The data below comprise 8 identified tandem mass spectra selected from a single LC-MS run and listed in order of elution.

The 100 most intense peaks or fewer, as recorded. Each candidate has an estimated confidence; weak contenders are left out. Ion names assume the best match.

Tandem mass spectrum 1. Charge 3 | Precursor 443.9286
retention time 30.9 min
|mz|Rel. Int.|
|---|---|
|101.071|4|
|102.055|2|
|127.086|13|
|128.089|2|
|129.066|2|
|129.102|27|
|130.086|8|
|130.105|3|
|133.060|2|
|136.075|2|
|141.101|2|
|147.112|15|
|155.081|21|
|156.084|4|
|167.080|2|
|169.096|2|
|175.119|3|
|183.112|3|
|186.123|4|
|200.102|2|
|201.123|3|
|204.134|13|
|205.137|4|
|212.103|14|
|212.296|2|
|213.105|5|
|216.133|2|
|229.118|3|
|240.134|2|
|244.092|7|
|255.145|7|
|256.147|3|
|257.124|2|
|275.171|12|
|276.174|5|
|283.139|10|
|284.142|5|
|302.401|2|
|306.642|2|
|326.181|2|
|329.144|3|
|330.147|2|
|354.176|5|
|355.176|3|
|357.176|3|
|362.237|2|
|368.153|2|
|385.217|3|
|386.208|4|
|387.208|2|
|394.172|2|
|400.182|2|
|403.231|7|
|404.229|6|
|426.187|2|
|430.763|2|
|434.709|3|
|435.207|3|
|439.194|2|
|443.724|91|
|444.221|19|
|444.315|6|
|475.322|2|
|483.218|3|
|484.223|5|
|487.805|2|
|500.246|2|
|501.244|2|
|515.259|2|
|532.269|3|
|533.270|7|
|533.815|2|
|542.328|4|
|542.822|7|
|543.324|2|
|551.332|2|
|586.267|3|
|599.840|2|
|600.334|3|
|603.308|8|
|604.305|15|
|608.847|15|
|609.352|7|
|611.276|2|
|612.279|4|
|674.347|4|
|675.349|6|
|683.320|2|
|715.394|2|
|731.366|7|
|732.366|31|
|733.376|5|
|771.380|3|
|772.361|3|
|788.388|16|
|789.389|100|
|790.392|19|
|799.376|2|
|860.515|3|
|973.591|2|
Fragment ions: y(1) = 147.112 | y(3) = 362.237 | y(4) = 475.322 | y(7) = 860.515 | y(7)²⁺ = 430.763 | y(8) = 973.591 | y(9)²⁺ = 551.332 | y(10)²⁺ = 608.847 | b(2) = 229.118 | b(3) = 357.176 | y(1)-H2O = 129.102 | y(1)-NH3 = 130.086 | y(6)-NH3 = 715.394 | y(9)-H2O²⁺ = 542.328 | y(9)-NH3²⁺ = 542.822 | y(10)-H2O²⁺ = 599.840 | y(10)-NH3²⁺ = 600.334 | a(2) = 201.123 | Imm-Q = 101.071 | Imm-E = 102.055 | y(1)-H2O 13C = 130.105 | y(9)-NH3²⁺ 13C = 543.324 | y(10)²⁺ 13C = 609.352
Putative peptide: IDQLKQELSKK
P(correct): 0.90
Not ruled out: -
Matched intensity: 17%

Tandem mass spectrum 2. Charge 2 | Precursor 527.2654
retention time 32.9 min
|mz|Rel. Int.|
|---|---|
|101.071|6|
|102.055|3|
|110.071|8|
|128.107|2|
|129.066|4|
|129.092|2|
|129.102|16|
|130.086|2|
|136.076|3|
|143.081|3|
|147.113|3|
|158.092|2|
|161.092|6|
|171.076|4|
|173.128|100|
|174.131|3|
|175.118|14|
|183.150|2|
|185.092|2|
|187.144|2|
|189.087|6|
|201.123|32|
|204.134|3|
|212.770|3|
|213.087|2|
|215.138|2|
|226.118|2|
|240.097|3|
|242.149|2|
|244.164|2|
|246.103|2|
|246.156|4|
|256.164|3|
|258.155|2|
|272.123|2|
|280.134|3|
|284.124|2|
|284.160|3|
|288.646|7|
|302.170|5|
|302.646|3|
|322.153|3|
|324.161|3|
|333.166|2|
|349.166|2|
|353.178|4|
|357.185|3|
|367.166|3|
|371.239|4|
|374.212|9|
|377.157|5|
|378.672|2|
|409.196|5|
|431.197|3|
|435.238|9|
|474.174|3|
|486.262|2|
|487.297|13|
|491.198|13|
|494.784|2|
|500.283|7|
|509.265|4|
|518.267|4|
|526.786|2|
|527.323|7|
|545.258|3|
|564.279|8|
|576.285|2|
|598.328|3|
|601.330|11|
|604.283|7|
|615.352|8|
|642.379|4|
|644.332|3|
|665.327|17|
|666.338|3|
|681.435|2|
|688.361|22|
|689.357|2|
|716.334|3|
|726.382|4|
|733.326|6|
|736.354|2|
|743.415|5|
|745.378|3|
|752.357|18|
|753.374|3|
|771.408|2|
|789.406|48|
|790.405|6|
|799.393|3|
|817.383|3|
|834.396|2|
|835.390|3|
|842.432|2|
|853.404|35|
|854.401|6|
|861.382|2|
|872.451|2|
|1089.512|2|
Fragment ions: y(1) = 175.118 | y(2) = 322.153 | y(3) = 435.238 | y(4) = 564.279 | y(5) = 665.327 | y(5)²⁺ = 333.166 | y(6) = 752.357 | y(7) = 853.404 | b(2) = 201.123 | b(3) = 302.170 | y(1)-NH3 = 158.092 | y(2)-CH4SO = 258.155 | y(3)-CH4SO = 371.239 | y(4)-CH4SO = 500.283 | y(5)-CH4SO = 601.330 | y(5)-H2O²⁺ = 324.161 | y(6)-CH4SO = 688.361 | y(7)-CH4SO = 789.406 | y(7)-H2O = 835.390 | b(3)-H2O = 284.160 | a(2) = 173.128 | int(TS-CO) = 161.092 | int(TS-H2O) = 171.076 | int(LT-CO) = 187.144 | int(TS) = 189.087 | int(LT) = 215.138 | Imm-E = 102.055 | a(2) 13C = 174.131 | y(5) 13C = 666.338 | y(6)-CH4SO 13C = 689.357 | y(7)-CH4SO 13C = 790.405 | y(7) 13C = 854.401
Putative peptide: SLTSTEIM(ox)R
P(correct): 0.99
Not ruled out: -
Matched intensity: 60% | From protein: Double zinc ribbon and ankyrin repeat-containing protein 1 (Dzank1, Q8C008) | Residues: 212-220

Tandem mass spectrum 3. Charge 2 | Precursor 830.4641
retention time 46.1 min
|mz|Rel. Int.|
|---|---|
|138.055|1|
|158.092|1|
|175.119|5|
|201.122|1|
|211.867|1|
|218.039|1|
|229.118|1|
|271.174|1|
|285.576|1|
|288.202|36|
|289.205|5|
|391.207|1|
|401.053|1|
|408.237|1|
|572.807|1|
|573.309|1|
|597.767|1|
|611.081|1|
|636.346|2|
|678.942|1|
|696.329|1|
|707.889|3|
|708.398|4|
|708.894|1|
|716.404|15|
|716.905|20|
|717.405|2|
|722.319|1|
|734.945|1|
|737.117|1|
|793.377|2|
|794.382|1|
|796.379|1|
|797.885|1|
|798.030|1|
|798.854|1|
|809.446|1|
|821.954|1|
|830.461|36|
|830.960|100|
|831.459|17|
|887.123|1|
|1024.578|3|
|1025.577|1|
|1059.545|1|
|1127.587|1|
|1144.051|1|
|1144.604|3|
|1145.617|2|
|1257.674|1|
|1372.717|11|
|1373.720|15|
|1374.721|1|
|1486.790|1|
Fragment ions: y(1) = 175.119 | y(2) = 288.202 | y(10) = 1024.578 | y(14)²⁺ = 716.404 | b(2) = 229.118 | b(6) = 636.346 | b(11) = 1059.545 | b(14) = 1372.717 | y(1)-NH3 = 158.092 | y(2)-NH3 = 271.174 | y(14)-NH3²⁺ = 707.889 | a(2) = 201.122 | parent-NH3²⁺ = 821.954 | parent²⁺ = 830.461 | int(PGPR) = 408.237 | y(2) 13C = 289.205 | y(14)-NH3²⁺ 13C = 708.398 | y(14)-NH3²⁺ 13C2 = 708.894 | y(14)²⁺ 13C = 716.905 | y(14)²⁺ 13C2 = 717.405 | y(10) 13C = 1025.577 | b(14) 13C = 1373.720 | b(14) 13C2 = 1374.721
Putative peptide: VEPGPRPPGTAVVDLR
P(correct): 0.90
Not ruled out: -
Matched intensity: 54%

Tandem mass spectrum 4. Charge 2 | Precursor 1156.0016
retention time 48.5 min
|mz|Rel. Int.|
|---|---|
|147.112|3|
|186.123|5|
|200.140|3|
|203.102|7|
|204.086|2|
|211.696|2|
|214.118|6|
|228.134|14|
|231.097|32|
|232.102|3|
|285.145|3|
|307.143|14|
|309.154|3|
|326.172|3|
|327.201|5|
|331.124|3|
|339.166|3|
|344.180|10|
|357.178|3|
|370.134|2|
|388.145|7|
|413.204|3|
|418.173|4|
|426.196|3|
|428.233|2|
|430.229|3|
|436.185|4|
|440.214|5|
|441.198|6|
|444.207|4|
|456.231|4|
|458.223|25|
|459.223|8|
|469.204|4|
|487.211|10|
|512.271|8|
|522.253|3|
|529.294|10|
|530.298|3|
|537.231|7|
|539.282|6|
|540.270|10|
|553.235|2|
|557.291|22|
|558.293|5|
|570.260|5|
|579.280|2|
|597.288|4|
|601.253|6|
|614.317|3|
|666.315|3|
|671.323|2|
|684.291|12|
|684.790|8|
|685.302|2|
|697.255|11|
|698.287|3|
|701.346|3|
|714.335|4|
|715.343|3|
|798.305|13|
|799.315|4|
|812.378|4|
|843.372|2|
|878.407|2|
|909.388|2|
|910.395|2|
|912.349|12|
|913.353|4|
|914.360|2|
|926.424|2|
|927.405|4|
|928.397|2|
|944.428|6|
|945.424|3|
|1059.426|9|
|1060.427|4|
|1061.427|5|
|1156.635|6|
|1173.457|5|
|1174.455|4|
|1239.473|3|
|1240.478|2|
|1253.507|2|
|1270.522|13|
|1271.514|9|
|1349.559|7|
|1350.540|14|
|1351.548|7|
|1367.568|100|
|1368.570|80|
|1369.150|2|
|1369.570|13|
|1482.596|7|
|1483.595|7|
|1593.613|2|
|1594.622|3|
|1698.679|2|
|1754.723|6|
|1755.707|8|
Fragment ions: y(1) = 147.112 | y(2) = 307.143 | y(3) = 436.185 | y(4) = 537.231 | y(5) = 697.255 | y(6) = 798.305 | y(7) = 912.349 | y(8) = 1059.426 | y(9) = 1173.457 | y(10) = 1270.522 | y(11) = 1367.568 | y(11)²⁺ = 684.291 | y(12) = 1482.596 | y(15) = 1754.723 | y(16)²⁺ = 927.405 | b(2) = 231.097 | b(3) = 344.180 | b(4) = 458.223 | b(5) = 557.291 | b(6) = 614.317 | b(7) = 701.346 | b(9) = 944.428 | y(3)-H2O = 418.173 | y(10)-NH3 = 1253.507 | y(11)-H2O = 1349.559 | y(11)-NH3 = 1350.540 | y(13)-NH3 = 1593.613 | b(3)-H2O = 326.172 | b(4)-H2O = 440.214 | b(4)-NH3 = 441.198 | b(5)-H2O = 539.282 | b(5)-NH3 = 540.270 | b(6)-NH3 = 597.288 | b(8)-NH3 = 812.378 | b(9)-H2O = 926.424 | a(2) = 203.102 | a(4) = 430.229 | a(5) = 529.294 | int(NV-CO) = 186.123 | int(LN-CO) = 200.140 | int(NV) = 214.118 | int(LN) = 228.134 | int(PPN) = 309.154 | int(LNV) = 327.201 | int(SQD) = 331.124 | int(ELN-H2O) = 339.166 | int(ELN) = 357.178 | int(GSQD) = 388.145 | int(PPNFN) = 570.260 | b(2) 13C = 232.102 | b(4) 13C = 459.223 | a(5) 13C = 530.298 | b(5) 13C = 558.293 | y(11)²⁺ 13C = 684.790 | y(11)²⁺ 13C2 = 685.302 | y(6) 13C = 799.315 | y(7) 13C = 913.353 | y(7) 13C2 = 914.360 | b(9) 13C = 945.424 | y(8) 13C = 1060.427 | y(9) 13C = 1174.455 | y(10) 13C = 1271.514 | y(11)-NH3 13C = 1351.548 | y(11) 13C = 1368.570 | y(11) 13C2 = 1369.570 | y(12) 13C = 1483.595 | y(13)-NH3 13C = 1594.622 | y(15) 13C = 1755.707
Putative peptide: TELNVGSQDPPNFNTC(cam)TEC(cam)K
P(correct): 0.99
Not ruled out: -
Matched intensity: 86% | From protein: Protein piccolo (Pclo, Q9QYX7) | Residues: 1002-1021

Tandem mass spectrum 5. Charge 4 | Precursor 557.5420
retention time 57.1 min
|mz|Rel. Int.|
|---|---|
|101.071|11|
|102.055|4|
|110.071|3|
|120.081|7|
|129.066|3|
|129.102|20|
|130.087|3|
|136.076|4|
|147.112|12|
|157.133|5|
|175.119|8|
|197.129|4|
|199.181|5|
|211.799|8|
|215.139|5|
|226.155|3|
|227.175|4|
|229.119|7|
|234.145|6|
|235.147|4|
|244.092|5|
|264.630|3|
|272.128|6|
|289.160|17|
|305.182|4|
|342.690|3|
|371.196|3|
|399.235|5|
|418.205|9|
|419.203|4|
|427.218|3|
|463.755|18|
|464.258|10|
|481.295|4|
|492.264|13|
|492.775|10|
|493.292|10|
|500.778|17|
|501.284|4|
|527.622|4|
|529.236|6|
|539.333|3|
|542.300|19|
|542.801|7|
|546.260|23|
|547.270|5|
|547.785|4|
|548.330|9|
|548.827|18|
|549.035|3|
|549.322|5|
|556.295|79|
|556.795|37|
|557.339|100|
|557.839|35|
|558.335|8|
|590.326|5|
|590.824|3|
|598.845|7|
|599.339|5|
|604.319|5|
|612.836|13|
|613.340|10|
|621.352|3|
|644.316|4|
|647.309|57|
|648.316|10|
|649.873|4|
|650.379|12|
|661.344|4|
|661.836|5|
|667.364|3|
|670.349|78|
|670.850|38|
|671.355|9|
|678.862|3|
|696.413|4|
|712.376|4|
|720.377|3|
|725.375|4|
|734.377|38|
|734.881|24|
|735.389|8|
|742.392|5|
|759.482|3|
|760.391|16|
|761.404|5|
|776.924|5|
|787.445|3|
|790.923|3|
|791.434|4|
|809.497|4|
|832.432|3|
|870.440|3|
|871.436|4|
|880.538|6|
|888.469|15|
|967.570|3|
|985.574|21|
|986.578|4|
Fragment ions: y(1) = 175.119 | y(2) = 289.160 | y(3) = 418.205 | y(4) = 546.260 | y(5) = 647.309 | y(6) = 760.391 | b(5)²⁺ = 342.690 | b(6)²⁺ = 399.235 | b(7)²⁺ = 463.755 | b(8)²⁺ = 492.264 | b(9)³⁺ = 371.196 | b(10)²⁺ = 612.836 | b(11)²⁺ = 670.349 | b(12)²⁺ = 734.377 | b(13)²⁺ = 790.923 | b(13)³⁺ = 527.622 | y(4)-NH3 = 529.236 | y(4)-H2O²⁺ = 264.630 | y(6)-H2O = 742.392 | y(7)-H2O = 870.440 | y(7)-NH3 = 871.436 | b(9)-NH3²⁺ = 547.785 | b(10)-NH3²⁺ = 604.319 | b(11)-H2O²⁺ = 661.344 | b(11)-NH3²⁺ = 661.836 | b(12)-H2O²⁺ = 725.375 | b(14)-H2O²⁺ = 832.432 | int(LT-H2O) = 197.129 | int(LT) = 215.139 | int(LD) = 229.119 | int(DQ) = 244.092 | Imm-Q = 101.071 | Imm-E = 102.055 | y(3) 13C = 419.203 | b(7)²⁺ 13C = 464.258 | b(8)²⁺ 13C = 492.775 | y(4) 13C = 547.270 | b(10)²⁺ 13C = 613.340 | y(5) 13C = 648.316 | b(11)²⁺ 13C = 670.850 | b(11)²⁺ 13C2 = 671.355 | b(12)²⁺ 13C = 734.881 | b(12)²⁺ 13C2 = 735.389 | y(6) 13C = 761.404 | b(13)²⁺ 13C = 791.434
Putative peptide: RRIEELEGQLDQLTQENR
P(correct): 0.99
Not ruled out: -
Matched intensity: 47%

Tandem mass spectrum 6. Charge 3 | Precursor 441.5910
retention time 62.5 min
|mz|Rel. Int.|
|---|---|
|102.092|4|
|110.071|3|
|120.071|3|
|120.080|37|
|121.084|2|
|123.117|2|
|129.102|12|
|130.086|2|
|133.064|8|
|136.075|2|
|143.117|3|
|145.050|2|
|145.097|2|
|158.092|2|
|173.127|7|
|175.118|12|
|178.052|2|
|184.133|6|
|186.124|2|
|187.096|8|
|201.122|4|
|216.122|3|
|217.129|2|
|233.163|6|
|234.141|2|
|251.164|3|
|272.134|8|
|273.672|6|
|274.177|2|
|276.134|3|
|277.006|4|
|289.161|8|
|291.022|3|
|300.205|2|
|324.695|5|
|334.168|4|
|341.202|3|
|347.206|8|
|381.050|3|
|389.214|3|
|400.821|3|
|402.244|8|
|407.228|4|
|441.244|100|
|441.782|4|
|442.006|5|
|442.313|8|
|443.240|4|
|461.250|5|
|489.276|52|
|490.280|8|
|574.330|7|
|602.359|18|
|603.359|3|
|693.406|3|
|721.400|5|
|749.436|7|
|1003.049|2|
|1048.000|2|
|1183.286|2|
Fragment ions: y(1) = 175.118 | y(2) = 289.161 | y(3) = 402.244 | y(4) = 489.276 | y(5) = 602.359 | b(2) = 186.124 | b(4) = 461.250 | b(5) = 574.330 | b(6) = 721.400 | y(1)-NH3 = 158.092 | y(2)-NH3 = 272.134 | b(4)-H2O = 443.240 | a(6) = 693.406 | int(LS-CO) = 173.127 | int(LS) = 201.122 | int(QF) = 276.134 | int(QFL) = 389.214 | Imm-F = 120.080 | Imm-F 13C = 121.084 | y(4) 13C = 490.280 | y(5) 13C = 603.359
Putative peptide: GKQFLFLSINR
P(correct): 0.99
Not ruled out: -
Matched intensity: 45%

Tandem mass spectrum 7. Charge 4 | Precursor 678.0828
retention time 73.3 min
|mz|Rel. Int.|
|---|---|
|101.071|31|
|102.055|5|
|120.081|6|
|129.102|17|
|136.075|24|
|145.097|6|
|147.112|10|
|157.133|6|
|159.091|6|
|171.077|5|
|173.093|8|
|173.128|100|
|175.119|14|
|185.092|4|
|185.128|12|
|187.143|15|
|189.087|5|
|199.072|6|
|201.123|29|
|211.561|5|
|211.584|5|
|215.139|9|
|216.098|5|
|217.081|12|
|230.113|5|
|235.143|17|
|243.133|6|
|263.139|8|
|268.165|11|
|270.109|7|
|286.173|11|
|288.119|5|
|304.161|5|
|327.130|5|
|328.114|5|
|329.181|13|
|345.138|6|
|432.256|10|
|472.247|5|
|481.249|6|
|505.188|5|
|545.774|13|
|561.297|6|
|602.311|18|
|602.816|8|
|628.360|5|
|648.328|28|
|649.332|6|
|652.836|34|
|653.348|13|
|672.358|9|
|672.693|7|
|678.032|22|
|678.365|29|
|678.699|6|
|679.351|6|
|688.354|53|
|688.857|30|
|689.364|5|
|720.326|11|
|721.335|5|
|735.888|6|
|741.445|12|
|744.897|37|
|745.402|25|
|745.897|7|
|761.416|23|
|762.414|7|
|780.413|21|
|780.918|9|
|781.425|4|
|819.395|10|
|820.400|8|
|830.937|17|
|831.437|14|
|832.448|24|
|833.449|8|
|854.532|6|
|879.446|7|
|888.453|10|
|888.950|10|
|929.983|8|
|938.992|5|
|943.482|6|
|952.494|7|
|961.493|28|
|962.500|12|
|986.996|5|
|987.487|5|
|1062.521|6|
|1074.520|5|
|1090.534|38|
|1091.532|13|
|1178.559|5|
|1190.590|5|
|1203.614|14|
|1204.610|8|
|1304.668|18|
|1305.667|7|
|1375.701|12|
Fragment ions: y(1) = 175.119 | y(2) = 304.161 | y(3) = 432.256 | y(4) = 561.297 | y(5) = 648.328 | y(6) = 761.416 | y(7) = 832.448 | y(8) = 961.493 | y(8)²⁺ = 481.249 | y(9) = 1090.534 | y(9)²⁺ = 545.774 | y(10) = 1203.614 | y(10)²⁺ = 602.311 | y(11) = 1304.668 | y(11)²⁺ = 652.836 | y(12) = 1375.701 | y(12)²⁺ = 688.354 | y(13)²⁺ = 744.897 | y(14)²⁺ = 780.413 | y(15)²⁺ = 830.937 | y(16)²⁺ = 888.453 | b(2) = 201.123 | b(3) = 329.181 | y(8)-H2O = 943.482 | y(8)-H2O²⁺ = 472.247 | y(13)-H2O²⁺ = 735.888 | y(16)-H2O²⁺ = 879.446 | y(18)-H2O²⁺ = 986.996 | y(20)-NH3²⁺ = 1074.520 | a(2) = 173.128 | int(TA-CO) = 145.097 | int(AL-CO) = 157.133 | int(TA) = 173.093 | int(AL) = 185.128 | int(TL-CO) = 187.143 | int(TD-CO) = 189.087 | int(TD-H2O) = 199.072 | int(TL) = 215.139 | int(NT) = 216.098 | int(TD) = 217.081 | int(QT) = 230.113 | int(LE) = 243.133 | int(TAL-H2O) = 268.165 | int(DTA-H2O) = 270.109 | int(TAL) = 286.173 | int(DTA) = 288.119 | int(QTD-H2O) = 327.130 | int(QTD) = 345.138 | Imm-Q = 101.071 | Imm-E = 102.055 | y(10)²⁺ 13C = 602.816 | y(5) 13C = 649.332 | y(11)²⁺ 13C = 653.348 | y(12)²⁺ 13C = 688.857 | y(12)²⁺ 13C2 = 689.364 | y(13)²⁺ 13C = 745.402 | y(13)²⁺ 13C2 = 745.897 | y(6) 13C = 762.414 | y(14)²⁺ 13C = 780.918 | y(14)²⁺ 13C2 = 781.425 | y(15)²⁺ 13C = 831.437 | y(7) 13C = 833.449 | y(16)²⁺ 13C = 888.950 | y(8) 13C = 962.500 | y(18)-H2O²⁺ 13C = 987.487 | y(9) 13C = 1091.532 | y(10) 13C = 1204.610 | y(11) 13C = 1305.667
Putative peptide: SLQTDSSNTDTALATLEEALSEKER
P(correct): 0.99
Not ruled out: -
Matched intensity: 77%
Probable co-eluting peptide: KGDILTLLNSTNKDWWK/3 at m/z 678.03, with y(1) = 147.112 | b(6) = 628.360 | b(7) = 741.445 | b(8) = 854.532 | y(9) = 1178.559

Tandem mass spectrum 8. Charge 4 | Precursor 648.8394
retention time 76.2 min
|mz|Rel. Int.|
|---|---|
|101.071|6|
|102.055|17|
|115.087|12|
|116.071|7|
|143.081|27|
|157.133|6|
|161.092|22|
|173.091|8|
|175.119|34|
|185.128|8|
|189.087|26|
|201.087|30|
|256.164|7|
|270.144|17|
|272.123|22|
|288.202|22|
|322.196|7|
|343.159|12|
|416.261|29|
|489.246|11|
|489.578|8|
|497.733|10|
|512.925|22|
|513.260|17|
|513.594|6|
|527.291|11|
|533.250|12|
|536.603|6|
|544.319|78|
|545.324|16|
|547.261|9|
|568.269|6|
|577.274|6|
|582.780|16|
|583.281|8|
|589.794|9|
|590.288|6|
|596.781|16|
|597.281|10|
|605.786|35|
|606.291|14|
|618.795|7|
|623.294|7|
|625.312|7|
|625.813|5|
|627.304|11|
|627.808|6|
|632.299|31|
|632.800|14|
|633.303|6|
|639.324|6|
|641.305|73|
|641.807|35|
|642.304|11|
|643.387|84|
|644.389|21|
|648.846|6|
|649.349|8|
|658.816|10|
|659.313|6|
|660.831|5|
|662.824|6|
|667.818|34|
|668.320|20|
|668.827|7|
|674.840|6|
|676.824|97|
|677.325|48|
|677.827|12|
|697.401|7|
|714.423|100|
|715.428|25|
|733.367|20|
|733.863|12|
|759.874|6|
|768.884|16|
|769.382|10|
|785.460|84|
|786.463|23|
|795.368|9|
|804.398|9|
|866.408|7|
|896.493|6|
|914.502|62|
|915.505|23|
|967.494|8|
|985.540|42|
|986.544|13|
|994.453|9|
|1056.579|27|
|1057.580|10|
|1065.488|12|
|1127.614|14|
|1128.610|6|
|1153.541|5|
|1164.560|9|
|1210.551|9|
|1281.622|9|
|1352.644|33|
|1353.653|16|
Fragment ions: y(1) = 175.119 | y(2) = 288.202 | y(3) = 416.261 | y(4) = 544.319 | y(5) = 643.387 | y(5)²⁺ = 322.196 | y(6) = 714.423 | y(7) = 785.460 | y(8) = 914.502 | y(9) = 985.540 | y(10) = 1056.579 | y(11) = 1127.614 | b(2) = 189.087 | b(11) = 1153.541 | b(11)²⁺ = 577.274 | b(12)²⁺ = 605.786 | b(13)²⁺ = 641.305 | b(14) = 1352.644 | b(14)²⁺ = 676.824 | b(15)²⁺ = 733.367 | b(16)²⁺ = 768.884 | b(17)²⁺ = 804.398 | y(4)-NH3 = 527.291 | y(6)-NH3 = 697.401 | y(8)-H2O = 896.493 | b(3)-H2O = 270.144 | b(10)-NH3 = 1065.488 | b(10)-NH3²⁺ = 533.250 | b(11)-H2O²⁺ = 568.269 | b(12)-H2O²⁺ = 596.781 | b(13)-H2O²⁺ = 632.299 | b(14)-H2O²⁺ = 667.818 | b(16)-H2O²⁺ = 759.874 | a(2) = 161.092 | parent⁴⁺ = 648.846 | int(AA-CO) = 115.087 | int(AA) = 143.081 | int(AI-CO) = 157.133 | int(AE-CO) = 173.091 | int(AI) = 185.128 | int(AE) = 201.087 | int(AAI) = 256.164 | int(AAE) = 272.123 | int(AAAE) = 343.159 | Imm-Q = 101.071 | Imm-E = 102.055 | y(4) 13C = 545.324 | b(12)-H2O²⁺ 13C = 597.281 | b(12)²⁺ 13C = 606.291 | b(13)-H2O²⁺ 13C = 632.800 | b(13)-H2O²⁺ 13C2 = 633.303 | b(13)²⁺ 13C = 641.807 | b(13)²⁺ 13C2 = 642.304 | y(5) 13C = 644.389 | b(14)-H2O²⁺ 13C = 668.320 | b(14)-H2O²⁺ 13C2 = 668.827 | b(14)²⁺ 13C = 677.325 | b(14)²⁺ 13C2 = 677.827 | y(6) 13C = 715.428 | b(15)²⁺ 13C = 733.863 | b(16)²⁺ 13C = 769.382 | y(7) 13C = 786.463 | y(8) 13C = 915.505 | y(9) 13C = 986.544 | y(10) 13C = 1057.580 | y(11) 13C = 1128.610 | b(14) 13C = 1353.653
Putative peptide: TSVAQTHLEDAGAAIAAAEAAVQQLR
P(correct): 0.99
Not ruled out: -
Matched intensity: 85% | From protein: Protein piccolo (Pclo, Q9QYX7) | Residues: 4830-4855

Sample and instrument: Organisms in this study: Mus musculus and Rattus norvegicus. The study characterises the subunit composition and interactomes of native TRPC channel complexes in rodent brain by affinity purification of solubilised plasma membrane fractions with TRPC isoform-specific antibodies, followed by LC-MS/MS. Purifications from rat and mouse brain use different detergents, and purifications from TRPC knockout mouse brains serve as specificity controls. The sample: material: brain plasma membrane-enriched fraction; genotype: TRPC1 knockout; treatment: affinity purification with anti-TRPC1 antibodies (1A+1B); extract: solubilised in ComplexioLyte CL-91. Enzymatic digestion was performed using trypsin.